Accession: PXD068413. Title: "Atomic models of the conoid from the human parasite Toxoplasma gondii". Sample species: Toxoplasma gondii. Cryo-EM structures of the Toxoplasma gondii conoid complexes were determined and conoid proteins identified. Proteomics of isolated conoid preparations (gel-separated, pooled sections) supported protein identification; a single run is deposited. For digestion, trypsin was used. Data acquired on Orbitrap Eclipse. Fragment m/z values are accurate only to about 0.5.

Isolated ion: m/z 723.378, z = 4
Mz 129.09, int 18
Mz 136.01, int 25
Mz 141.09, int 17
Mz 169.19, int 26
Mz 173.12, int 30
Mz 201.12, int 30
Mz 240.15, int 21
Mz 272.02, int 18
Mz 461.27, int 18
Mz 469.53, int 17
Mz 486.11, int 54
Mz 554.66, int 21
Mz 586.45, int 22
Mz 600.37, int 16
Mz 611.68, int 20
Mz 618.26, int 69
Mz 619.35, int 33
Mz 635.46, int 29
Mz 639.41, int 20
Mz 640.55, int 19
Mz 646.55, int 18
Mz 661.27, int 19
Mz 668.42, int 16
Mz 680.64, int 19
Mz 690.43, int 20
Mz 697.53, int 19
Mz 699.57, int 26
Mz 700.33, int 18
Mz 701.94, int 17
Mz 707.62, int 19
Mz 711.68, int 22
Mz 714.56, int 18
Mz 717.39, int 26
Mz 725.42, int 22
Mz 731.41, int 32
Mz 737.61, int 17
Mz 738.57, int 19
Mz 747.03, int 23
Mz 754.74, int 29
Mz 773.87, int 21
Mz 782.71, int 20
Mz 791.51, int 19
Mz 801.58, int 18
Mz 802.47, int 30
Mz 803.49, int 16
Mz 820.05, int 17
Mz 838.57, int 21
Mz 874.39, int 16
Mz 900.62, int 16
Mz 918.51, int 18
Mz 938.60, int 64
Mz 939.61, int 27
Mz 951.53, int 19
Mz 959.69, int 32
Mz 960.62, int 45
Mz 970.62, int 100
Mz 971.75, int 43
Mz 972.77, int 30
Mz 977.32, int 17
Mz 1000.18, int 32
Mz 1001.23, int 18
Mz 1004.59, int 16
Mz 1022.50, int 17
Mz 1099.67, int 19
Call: LVAHAQNGM[Oxidation]PVSAEAISVEPAALPQFAR (90%)
Modifications: oxidation on M9 | Formula: C127H204N36O39S | Theoretical neutral mass: 2889.4807 Da | Bond coverage: 9 of 27 | Source protein: EF hand domain-containing protein (TGME49_227800, S8GFP6) | Location: 226-253 | Species: Toxoplasma gondii | Order taken from the database: L1-G8, P10-E14, I16-V18, P20-A21, P24-R28
Peak assignments: 618.26 y5+; 731.41 y6+; 802.47 y7+; 970.62 y9+; 486.11 y9++; 1099.67 y10+; 977.32 y19++; 791.51 b8+; 938.60 b9+; 711.68 b14++; 747.03 b15++; 717.39 b7-NH3+; 619.35 y5+ isotope; 939.61 b9+ isotope; 971.75 y9+ isotope